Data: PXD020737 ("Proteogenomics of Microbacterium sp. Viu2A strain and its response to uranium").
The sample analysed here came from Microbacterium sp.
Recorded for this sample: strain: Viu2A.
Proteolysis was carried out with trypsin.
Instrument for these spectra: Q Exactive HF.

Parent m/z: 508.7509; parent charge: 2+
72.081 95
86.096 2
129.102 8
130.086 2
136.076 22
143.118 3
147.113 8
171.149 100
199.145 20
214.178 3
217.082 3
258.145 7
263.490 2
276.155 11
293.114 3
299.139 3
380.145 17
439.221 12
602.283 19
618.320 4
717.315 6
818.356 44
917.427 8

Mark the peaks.
147.113 [y(1)] | 276.155 [y(2)] | 439.221 [y(3)] | 602.283 [y(4)] | 717.315 [y(5)] | 818.356 [y(6)] | 917.427 [y(7)] | 199.145 [b(2)] | 129.102 [y(1)-H2O] | 130.086 [y(1)-NH3] | 258.145 [y(2)-H2O] | 171.149 [a(2)] | 217.082 [internal-TD] | 293.114 [internal-YE] | 380.145 [internal-TDY] | 72.081 [imm(V)] | 136.076 [imm(Y)]

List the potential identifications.
VVTDYYEK
Est. probability: 99%

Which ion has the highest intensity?
m/z 171.149 is a(2): the first 2 residues (VV), charge 1+, minus CO.

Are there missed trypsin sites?
Zero.

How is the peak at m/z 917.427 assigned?
The peak at m/z 917.427 is the ion y(7), which here means the last 7 residues (VTDYYEK), charge 1+.